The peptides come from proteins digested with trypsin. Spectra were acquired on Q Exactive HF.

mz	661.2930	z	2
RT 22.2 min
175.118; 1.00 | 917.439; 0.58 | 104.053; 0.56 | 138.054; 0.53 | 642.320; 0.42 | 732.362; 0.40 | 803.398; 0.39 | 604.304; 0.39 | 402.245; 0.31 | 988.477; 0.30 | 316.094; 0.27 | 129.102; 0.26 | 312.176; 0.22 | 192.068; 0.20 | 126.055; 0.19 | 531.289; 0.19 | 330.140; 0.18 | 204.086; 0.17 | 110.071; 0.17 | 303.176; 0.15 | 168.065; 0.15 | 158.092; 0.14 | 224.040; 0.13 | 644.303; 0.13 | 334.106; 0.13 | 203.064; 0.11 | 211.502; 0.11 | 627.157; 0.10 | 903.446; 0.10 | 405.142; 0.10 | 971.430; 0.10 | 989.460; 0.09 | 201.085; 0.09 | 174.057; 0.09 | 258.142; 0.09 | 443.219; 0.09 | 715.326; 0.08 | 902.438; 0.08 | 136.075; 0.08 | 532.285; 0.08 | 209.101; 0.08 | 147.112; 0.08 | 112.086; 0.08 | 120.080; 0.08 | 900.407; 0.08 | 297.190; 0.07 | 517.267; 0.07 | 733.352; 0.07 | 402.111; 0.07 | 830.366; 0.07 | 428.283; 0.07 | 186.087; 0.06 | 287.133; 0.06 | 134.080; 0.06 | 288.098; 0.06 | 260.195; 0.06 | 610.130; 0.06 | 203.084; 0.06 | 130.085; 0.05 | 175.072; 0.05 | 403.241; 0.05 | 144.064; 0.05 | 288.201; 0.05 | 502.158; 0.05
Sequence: DSMANAQSDVGAR [firm, 99%]
Calculated monoisotopic mass: 1320.5728 Da
Share of listed intensity explained: 52%
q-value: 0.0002
Measured neutral mass: 1320.571 Da
Order not shown by the fragments: D1-S2, G11-A12
Peak assignments: 104.053 (immonium M); 112.086 (immonium R-NH3); 158.092 (y1-NH3); 175.072 (a2); 175.118 (y1); 186.087 (int. AN); 203.064 (b2); 203.084 (int. MA); 287.133 (int. AQS); 303.176 (y3); 316.094 (b3-H2O); 334.106 (b3); 402.245 (y4); 405.142 (b4); 502.158 (b5-NH3); 517.267 (y5); 604.304 (y6); 715.326 (y7-NH3); 732.362 (y7); 803.398 (y8); 900.407 (y9-NH3); 917.439 (y9); 988.477 (y10)